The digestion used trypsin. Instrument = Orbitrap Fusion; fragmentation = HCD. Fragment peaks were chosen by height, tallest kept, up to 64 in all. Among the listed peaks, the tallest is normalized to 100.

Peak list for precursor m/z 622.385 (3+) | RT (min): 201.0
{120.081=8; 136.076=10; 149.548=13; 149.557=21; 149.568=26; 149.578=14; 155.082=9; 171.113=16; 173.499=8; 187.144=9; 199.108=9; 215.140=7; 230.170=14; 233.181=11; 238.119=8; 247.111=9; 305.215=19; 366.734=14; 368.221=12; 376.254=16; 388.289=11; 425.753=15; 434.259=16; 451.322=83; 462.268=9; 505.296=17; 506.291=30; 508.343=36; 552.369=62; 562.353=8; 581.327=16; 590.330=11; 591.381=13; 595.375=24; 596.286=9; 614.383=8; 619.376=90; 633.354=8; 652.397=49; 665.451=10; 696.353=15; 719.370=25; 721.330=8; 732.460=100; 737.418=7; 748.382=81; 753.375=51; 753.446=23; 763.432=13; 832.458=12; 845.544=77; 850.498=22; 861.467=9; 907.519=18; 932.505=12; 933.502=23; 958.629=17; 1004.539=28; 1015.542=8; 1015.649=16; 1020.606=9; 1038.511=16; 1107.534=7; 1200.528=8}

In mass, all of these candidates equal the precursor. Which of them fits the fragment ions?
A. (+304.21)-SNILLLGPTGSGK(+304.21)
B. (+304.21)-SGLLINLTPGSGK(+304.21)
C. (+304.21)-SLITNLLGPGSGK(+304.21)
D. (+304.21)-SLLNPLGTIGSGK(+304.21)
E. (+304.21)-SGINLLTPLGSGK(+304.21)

Answer: A

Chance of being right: 99%
Ions assigned: 451.322 (y1) | 508.343 (y2) | 595.375 (y3) | 652.397 (y4) | 753.446 (y5) | 850.498 (y6) | 425.753 (y6++) | 907.519 (y7) | 1020.606 (y8) | 506.291 (b2) | 619.376 (b3) | 732.460 (b4) | 845.544 (b5) | 958.629 (b6) | 1015.649 (b7) | 368.221 (y5-H2O++) | 591.381 (a3) | 155.082 (internal-GP) | 171.113 (internal-LG) | 199.108 (internal-PT) | 305.215 (cleaved tag)
Looks chimeric with: (+304.21)-AEQDIATLEQSISR/3 at m/z 622.33, with 462.268 (y4) | 505.296 (b2) | 590.330 (y5) | 633.354 (b3) | 719.370 (y6) | 748.382 (b4) | 832.458 (y7) | 861.467 (b5) | 932.505 (b6) | 933.502 (y8) | 1004.539 (y9)